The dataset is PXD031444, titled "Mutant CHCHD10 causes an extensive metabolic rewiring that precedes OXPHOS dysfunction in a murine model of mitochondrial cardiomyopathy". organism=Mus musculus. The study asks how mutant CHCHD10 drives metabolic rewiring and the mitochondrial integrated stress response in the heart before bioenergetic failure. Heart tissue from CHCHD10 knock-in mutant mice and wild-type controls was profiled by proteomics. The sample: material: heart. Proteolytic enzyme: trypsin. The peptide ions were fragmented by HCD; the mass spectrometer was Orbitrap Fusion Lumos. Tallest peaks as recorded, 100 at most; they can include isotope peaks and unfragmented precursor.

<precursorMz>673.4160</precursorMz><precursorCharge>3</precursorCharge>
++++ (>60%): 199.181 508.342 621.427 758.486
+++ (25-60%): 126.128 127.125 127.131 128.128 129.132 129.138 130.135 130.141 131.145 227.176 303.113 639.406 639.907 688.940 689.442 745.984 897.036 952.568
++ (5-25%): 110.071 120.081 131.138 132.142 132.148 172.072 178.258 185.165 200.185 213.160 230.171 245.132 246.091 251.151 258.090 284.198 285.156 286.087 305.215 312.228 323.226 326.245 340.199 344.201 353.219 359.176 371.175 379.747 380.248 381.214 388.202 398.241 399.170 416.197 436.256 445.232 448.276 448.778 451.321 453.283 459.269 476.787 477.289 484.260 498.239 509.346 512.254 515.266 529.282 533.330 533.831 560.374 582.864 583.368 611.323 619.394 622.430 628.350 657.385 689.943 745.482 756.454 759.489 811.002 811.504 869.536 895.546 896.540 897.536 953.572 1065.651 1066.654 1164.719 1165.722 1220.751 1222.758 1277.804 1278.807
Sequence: LLGNMIVIVLGHHLGK(tmtpro)
Posterior probability: 0.99
Runners-up: none found
Chemical formula: C87[13C]7H161N23[15N]2O21S | Monoisotopic mass: 2017.2195 Da | Intensity explained: 86% | Precursor neutral mass: 2017.226 Da | Stretches of unproven order: none
Interpreted peaks: 110.071 is H immonium; 126.128 is tag reporter; 127.125 is tag reporter; 127.131 is tag reporter; 128.128 is tag reporter; 129.132 is tag reporter; 129.138 is tag reporter; 130.135 is tag reporter; 130.141 is tag reporter; 131.138 is tag reporter; 131.145 is tag reporter; 132.142 is tag reporter; 132.148 is tag reporter; 172.072 is internal GN; 185.165 is internal IV-CO; 199.181 is a2; 200.185 is a2 iso1; 213.160 is internal IV; 227.176 is b2; 245.132 is internal MI; 246.091 is internal NM; 251.151 is internal HL; 284.198 is b3; 285.156 is internal LGN; 303.113 is internal GNM; 305.215 is cleaved tag; 312.228 is internal VIV; 326.245 is internal IVI; 344.201 is internal MIV; 359.176 is internal NMI; 379.747 is y4 2+; 380.248 is y4 2+ iso1; 381.214 is b4-NH3; 398.241 is b4; 416.197 is internal LGNM; 445.232 is internal LGHH; 448.276 is y5 2+; 448.778 is y5 2+ iso1; 451.321 is y1; 476.787 is y6 2+; 477.289 is y6 2+ iso1; 508.342 is y2; 509.346 is y2 iso1; 512.254 is b5-NH3; 529.282 is b5; 533.330 is y7 2+; 533.831 is y7 2+ iso1; 582.864 is y8 2+; 583.368 is y8 2+ iso1; 621.427 is y3; 622.430 is y3 iso1; 639.406 is y9 2+; 639.907 is y9 2+ iso1; 688.940 is y10 2+; 689.442 is y10 2+ iso1; 689.943 is y10 2+ iso2; 745.482 is y11 2+; 745.984 is y11 2+ iso1; 758.486 is y4; 759.489 is y4 iso1; 811.002 is y12 2+; 811.504 is y12 2+ iso1; 895.546 is y5; 896.540 is y14 2+; 897.036 is y14 2+ iso1; 897.536 is y14 2+ iso2; 952.568 is y6; 953.572 is y6 iso1; 1065.651 is y7; 1066.654 is y7 iso1; 1164.719 is y8; 1165.722 is y8 iso1; 1277.804 is y9; 1278.807 is y9 iso1